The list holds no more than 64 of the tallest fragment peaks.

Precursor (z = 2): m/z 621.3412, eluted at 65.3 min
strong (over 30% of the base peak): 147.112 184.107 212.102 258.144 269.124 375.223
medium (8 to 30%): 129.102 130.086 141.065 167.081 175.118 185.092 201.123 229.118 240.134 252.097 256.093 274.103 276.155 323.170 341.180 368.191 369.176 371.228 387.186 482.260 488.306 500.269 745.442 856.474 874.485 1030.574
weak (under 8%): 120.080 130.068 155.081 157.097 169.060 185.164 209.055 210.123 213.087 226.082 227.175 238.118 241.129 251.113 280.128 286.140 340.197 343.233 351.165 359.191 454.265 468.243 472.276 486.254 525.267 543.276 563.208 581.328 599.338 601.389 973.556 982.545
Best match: [Delta:H(2)C(2)]-NAGVEGSLIVEK (80%); else none of these (20%)
Precursor neutral mass: 1240.668 Da
What each peak is: y1-18 129.102; y1-17 130.086; b1 141.065; y1 147.112; int(GV) 157.097; a2 184.107; int(SL) 201.123; b2 212.102; int(LI) 227.175; int(VE) 229.118; a3 241.129; b3-18 251.113; b3-17 252.097; int(EGS-18) 256.093; y2-18 258.144; b3 269.124; int(EGS) 274.103; y2 276.155; int(GVE) 286.140; a4 340.197; b4-17 351.165; b4 368.191; int(GSLI) 371.228; y3 375.223; int(EGSL) 387.186; y4 488.306; y5 601.389; y7 745.442; y8-18 856.474; y8 874.485; y9 973.556; y10 1030.574

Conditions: In terms of species, the sample is from Homo sapiens. Conditions of this sample: strain: OCI-AML5; material: cells. Proteins were proteolysed with trypsin. Fragment spectra were generated by HCD and measured on Q Exactive HF.